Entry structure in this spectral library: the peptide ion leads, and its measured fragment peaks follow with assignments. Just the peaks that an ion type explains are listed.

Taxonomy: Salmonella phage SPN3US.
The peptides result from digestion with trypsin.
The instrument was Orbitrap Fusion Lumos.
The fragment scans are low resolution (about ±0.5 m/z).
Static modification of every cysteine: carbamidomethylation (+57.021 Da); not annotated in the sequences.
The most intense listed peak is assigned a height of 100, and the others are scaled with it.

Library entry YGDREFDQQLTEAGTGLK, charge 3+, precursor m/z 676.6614
120.1 : 48 <immonium F>, 129.1 : 70 <y1-H2O+>, 136.1 : 100 <immonium Y>, 147.0 : 44 <y1+>, 203.1 : 21 <b2-H2O+>,
317.2 : 33 <y3+>, 442.2 : 33 <b7++>, 475.3 : 45 <y5+>, 492.1 : 22 <b4+>, 506.2 : 27 <b8++>,
546.2 : 65 <y6+>, 547.3 : 25 <y6+ isotope>, 561.3 : 20 <b9-H2O++>, 658.3 : 27 <y7-NH3+>, 740.3 : 21 <a6+>,
768.3 : 21 <b6+>, 776.3 : 88 <y8+>, 883.3 : 79 <b7+>, 889.5 : 38 <y9+>, 1011.4 : 72 <b8+>
Posterior probability: 99%

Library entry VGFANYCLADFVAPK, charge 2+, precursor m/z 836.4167
120.1 : 100 <immonium F>, 129.2 : 16 <a2+ or y1-H2O+>, 136.1 : 17 <immonium Y>, 147.1 : 19 <y1+>, 157.2 : 12 <b2+>,
226.2 : 15 <y2-H2O+>, 244.2 : 74 <y2+>, 276.2 : 12 <a3+>, 304.2 : 33 <b3+>, 315.2 : 45 <y3+>,
347.2 : 13 <a4+>, 414.2 : 14 <y4+>, 472.3 : 25 <b5-NH3+>, 561.3 : 18 <y5+>, 676.3 : 13 <y6+>,
747.3 : 22 <y7+>, 748.4 : 14 <y7+ isotope>, 860.5 : 19 <y8+>, 1020.5 : 22 <y9+>
Posterior probability: 99%

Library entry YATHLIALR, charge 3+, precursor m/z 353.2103
136.2 : 100 <immonium Y>, 175.2 : 22 <y1+>, 288.3 : 6 <y2+>, 336.2 : 7 <b3+>, 359.3 : 21 <y3+>,
361.8 : 33 <y6++>, 412.3 : 5 <y7++>, 472.3 : 44 <y4+>, 585.4 : 52 <y5+>, 722.4 : 8 <y6+>
Posterior probability: 99%

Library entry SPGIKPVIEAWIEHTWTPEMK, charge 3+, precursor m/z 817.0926
110.1 : 41 <immonium H>, 129.1 : 94 <y1-H2O+>, 147.1 : 82 <y1+>, 157.1 : 35 <a2+>, 159.1 : 86 <immonium W>,
185.2 : 50 <b2+>, 242.1 : 93 <b3+>, 278.1 : 56 <y2+>, 355.1 : 53 <b4+>, 390.2 : 39 <y3-NH3+>,
497.0 : 35 <b10++>, 504.3 : 100 <y4+>, 656.3 : 57 <y16+++>, 892.3 : 42 <y7+>, 984.2 : 45 <y16++>,
992.6 : 42 <b10+>
Posterior probability: 99%